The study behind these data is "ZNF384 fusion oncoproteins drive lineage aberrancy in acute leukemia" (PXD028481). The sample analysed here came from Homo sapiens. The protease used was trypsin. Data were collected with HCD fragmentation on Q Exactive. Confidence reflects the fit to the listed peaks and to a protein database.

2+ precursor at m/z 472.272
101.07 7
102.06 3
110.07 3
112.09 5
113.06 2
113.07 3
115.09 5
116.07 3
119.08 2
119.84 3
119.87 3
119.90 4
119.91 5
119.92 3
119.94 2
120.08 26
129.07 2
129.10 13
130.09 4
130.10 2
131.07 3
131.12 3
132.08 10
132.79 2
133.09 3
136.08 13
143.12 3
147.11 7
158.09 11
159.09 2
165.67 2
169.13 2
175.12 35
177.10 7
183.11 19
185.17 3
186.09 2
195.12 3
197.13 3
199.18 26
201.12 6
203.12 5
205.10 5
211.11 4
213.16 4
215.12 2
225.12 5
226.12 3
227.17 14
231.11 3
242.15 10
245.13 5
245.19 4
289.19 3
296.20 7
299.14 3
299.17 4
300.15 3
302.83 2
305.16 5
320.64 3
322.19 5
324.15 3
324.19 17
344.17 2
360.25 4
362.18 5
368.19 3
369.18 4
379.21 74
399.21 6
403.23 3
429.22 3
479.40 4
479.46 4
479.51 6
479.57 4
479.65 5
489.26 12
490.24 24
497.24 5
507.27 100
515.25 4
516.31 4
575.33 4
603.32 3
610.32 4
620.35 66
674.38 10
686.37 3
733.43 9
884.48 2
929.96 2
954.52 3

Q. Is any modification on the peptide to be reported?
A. Yes (cyclisation to pyroglutamate on the N-terminus).

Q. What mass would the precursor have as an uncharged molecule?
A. Multiplying (m/z − 1.00728) by 2 gives a neutral mass of 942.529 Da.

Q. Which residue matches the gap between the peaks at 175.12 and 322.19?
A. Observed difference: 147.07. Matching residue: phenylalanine (F). Residue mass: 147.07.

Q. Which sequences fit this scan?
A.
* [-17.0265]-QVIIQGFR, probability 0.99

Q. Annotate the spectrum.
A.
- 175.12: y1
- 322.19: y2
- 379.21: y3
- 507.27: y4
- 620.35: y5
- 733.43: y6
- 211.11: b2
- 324.19: b3
- 158.09: y1-NH3
- 305.16: y2-NH3
- 362.18: y3-NH3
- 489.26: y4-H2O
- 490.24: y4-NH3
- 603.32: y5-NH3
- 183.11: a2
- 296.20: a3
- 177.10: internal-GF-CO
- 186.09: internal-QG
- 199.18: internal-II-CO
- 205.10: internal-GF
- 213.16: internal-VI
- 227.17: internal-II
- 242.15: internal-IQ
- 299.17: internal-IQG
- 101.07: imm(Q)
- 112.09: imm(R-NH3)
- 120.08: imm(F)

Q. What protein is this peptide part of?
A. Structural maintenance of chromosomes protein 3 (SMC3, Q9UQE7), residues 5 to 12.

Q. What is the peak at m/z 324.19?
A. m/z: 324.19 | Ion: b3 | Description: the first 3 residues (QVI), charge 1+

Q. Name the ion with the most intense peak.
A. The peak at m/z 507.27 belongs to y4, i.e. the last 4 residues (QGFR), charge 1+.